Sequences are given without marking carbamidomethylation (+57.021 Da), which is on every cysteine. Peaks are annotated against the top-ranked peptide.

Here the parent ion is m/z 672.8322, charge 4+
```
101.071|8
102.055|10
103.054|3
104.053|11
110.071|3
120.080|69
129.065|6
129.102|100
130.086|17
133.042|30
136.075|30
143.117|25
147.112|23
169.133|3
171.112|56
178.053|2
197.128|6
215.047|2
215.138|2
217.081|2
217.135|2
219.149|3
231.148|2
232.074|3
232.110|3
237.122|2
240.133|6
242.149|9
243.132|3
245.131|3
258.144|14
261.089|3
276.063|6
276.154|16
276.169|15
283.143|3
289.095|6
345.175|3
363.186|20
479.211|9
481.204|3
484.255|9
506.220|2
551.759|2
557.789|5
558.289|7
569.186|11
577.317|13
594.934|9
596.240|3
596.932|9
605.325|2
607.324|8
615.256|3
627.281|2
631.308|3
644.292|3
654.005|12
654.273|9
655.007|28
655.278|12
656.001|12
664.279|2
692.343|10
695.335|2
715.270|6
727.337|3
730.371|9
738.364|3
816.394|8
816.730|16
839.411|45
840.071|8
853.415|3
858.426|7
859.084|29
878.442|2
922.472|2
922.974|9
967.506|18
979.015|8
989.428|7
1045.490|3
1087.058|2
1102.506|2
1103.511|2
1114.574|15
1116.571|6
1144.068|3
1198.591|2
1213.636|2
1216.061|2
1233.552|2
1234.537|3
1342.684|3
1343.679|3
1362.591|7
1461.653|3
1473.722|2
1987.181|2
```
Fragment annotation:
y1 +K 147.112
y2 +E 276.154
y3 +S 363.186
y5 +TI 577.317
y6 +D 692.343
y7 +F 839.411
y8 +K 967.506
y8^2+ 484.255
y9 +F 1114.574
y9^2+ 557.789
y10 +V 1213.636
y10^2+ 607.324
y11 +E 1342.684
y12 +M 1473.722
y14^2+ +EL 858.426
y15^2+ +K 922.472
y16^2+ +L 979.015
y19^2+ +DNT 1144.068
y20^3+ +C 816.394
y21^3+ +A 840.071
y22^3+ +G 859.084
b2 +LG 171.112
b3 +A 242.149
b10 1102.506
b10^2+ 551.759
y1-18 129.102
y1-17 130.086
y2-18 258.144
y3-18 345.175
b7-17 715.270
a2 143.117
GA-28 internal 101.071
GA internal 129.065
TL-18 internal 197.128
TL internal 215.138
DT internal 217.081
LM-28 internal 217.135
AC internal 232.074
EL internal 243.132
LM internal 245.131
ME internal 261.089
CD internal 276.063
FK internal 276.169
GAC internal 289.095
E immonium 102.055
M immonium 104.053
F immonium 120.080
C(cam) immonium 133.042
y9^2+ M+1 558.289
y20^3+ M+1 816.730
b10 M+1 1103.511
y11 M+1 1343.679
Best hit: LGACDNTLKELMEVFKFDTISEK, very strong
PTMs: only the fixed ones
Elemental formula: C118H190N28O39S2
Calculated monoisotopic mass: 2687.3186 Da
Precursor error: -7.0 ppm
Bonds covered: 19 of 22
Source protein: Antithrombin-III (SERPINC1, A0A9L0S3J2)
Location: 186-208
Species: Equus caballus

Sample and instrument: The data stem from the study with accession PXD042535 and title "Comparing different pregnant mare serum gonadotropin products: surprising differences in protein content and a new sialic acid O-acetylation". Biological source: Equus caballus. The sample: material: pregnant mare serum gonadotropin product; product: company B. Protease used: trypsin. Note that the instrument was Q Exactive.